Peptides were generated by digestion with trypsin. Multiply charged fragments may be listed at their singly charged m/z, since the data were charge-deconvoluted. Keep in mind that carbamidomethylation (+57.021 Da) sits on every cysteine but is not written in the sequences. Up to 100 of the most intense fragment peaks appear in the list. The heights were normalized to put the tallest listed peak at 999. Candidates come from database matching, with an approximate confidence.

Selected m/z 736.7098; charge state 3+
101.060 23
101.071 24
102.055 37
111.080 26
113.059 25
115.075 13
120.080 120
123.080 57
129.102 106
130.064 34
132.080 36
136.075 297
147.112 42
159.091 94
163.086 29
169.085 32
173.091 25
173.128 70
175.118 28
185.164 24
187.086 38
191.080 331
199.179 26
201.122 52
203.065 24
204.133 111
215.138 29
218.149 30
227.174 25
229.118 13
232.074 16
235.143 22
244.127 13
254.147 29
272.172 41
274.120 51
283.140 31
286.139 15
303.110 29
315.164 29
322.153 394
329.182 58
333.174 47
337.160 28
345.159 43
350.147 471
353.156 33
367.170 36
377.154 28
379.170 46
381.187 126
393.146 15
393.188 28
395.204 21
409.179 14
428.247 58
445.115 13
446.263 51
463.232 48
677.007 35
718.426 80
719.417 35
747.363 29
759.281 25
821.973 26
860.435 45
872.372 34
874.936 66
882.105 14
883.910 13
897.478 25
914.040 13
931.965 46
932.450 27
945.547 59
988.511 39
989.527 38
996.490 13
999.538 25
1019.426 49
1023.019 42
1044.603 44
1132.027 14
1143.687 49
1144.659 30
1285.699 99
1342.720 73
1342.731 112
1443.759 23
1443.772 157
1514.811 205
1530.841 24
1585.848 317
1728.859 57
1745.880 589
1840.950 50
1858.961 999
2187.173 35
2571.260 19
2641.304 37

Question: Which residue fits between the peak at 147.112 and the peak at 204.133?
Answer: They sit 57.021 apart, and that matches glycine (G) (residue mass 57.021).

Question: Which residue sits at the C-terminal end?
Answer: Lysine, symbol K.

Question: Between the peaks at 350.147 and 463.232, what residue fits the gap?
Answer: The gap amounts to 113.085; the matching residue is leucine or isoleucine (L/I) at residue mass 113.084.

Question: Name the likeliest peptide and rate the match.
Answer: YWLCAATGPSIKIWDLEGK, high, 99%

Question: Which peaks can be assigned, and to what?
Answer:
| m/z | ion |
|---|---|
| 102.055 | Imm-E |
| 129.102 | y1-H2O |
| 136.075 | Imm-Y |
| 147.112 | y1 |
| 159.091 | Imm-W |
| 173.091 | int AT |
| 173.128 | int SI-CO |
| 201.122 | int SI |
| 204.133 | y2 |
| 229.118 | int DL |
| 232.074 | int CA |
| 244.127 | int AAT |
| 274.120 | int LC |
| 303.110 | int CAA |
| 315.164 | y3-H2O |
| 322.153 | a2 |
| 333.174 | y3 |
| 345.159 | int LCA |
| 350.147 | b2 |
| 428.247 | y4-H2O |
| 446.263 | y4 |
| 463.232 | b3 |
| 747.363 | y6 |
| 1023.019 | y18(2+) |
| 1285.699 | y11 |
| 1342.731 | y12 |
| 1443.772 | y13 |
| 1514.811 | y14 |
| 1585.848 | y15 |
| 1728.859 | y16-NH3 |
| 1745.880 | y16 |
| 1840.950 | y17-H2O |
| 1858.961 | y17 |

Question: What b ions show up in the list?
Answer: b2 and b3.